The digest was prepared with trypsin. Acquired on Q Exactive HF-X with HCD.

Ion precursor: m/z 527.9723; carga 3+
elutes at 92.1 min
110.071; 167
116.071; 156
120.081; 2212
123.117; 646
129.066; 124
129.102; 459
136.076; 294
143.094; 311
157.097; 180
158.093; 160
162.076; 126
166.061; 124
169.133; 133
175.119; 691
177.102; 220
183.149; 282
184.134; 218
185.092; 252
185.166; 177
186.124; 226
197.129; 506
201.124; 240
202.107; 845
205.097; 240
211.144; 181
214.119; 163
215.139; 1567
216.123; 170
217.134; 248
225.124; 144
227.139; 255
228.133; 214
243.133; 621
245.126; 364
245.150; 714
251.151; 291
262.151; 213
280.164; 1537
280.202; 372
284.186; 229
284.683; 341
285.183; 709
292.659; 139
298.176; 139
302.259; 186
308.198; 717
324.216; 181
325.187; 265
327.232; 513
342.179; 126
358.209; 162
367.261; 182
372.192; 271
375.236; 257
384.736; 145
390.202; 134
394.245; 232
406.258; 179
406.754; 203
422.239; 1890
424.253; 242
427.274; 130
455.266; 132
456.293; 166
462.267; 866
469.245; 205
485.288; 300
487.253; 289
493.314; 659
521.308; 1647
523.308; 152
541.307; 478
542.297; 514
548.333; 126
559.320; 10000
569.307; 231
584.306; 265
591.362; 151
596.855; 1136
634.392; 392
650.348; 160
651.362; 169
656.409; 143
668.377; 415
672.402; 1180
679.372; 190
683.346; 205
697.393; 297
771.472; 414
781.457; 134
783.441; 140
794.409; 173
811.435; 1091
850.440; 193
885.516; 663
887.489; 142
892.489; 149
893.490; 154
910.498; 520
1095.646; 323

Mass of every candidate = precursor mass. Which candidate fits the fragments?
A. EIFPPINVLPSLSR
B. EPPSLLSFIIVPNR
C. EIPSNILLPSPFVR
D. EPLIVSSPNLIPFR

Answer: A
Matching b and y ions: 19 for A, 2 for B, 2 for C and 1 for D.

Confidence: 99%
Fragment ions:
mz,ion
120.081,imm F
157.097,int(PS-28)
158.093,y1-17
175.119,y1
183.149,int(PI-28)
185.092,int(PS)
186.124,int(NV-28)
201.124,int(SL)
211.144,int(PI)
214.119,int(NV)
215.139,a2
225.124,b2-18
228.133,int(IN)
243.133,b2
245.126,y2-17
262.151,y2
280.164,y5(2+)
298.176,int(LPS)
308.198,int(PPI)
325.187,int(PIN)
342.179,int(FPP)
358.209,y3-17
372.192,b3-18
375.236,y3
390.202,b3
422.239,int(PPIN)
424.253,int(PINV)
455.266,int(IFPP)
462.267,y4
469.245,b4-18
487.253,b4
521.308,int(PPINV)
541.307,y5-18
542.297,y5-17
548.333,y10(2+)
559.320,y5
584.306,b5
596.855,y11(2+)
634.392,int(PPINVL)
672.402,y6
679.372,b6-18
697.393,b6
771.472,y7
783.441,a7
794.409,b7-17
811.435,b7
885.516,y8
892.489,b8-18
893.490,b8-18+i
910.498,b8
1095.646,y10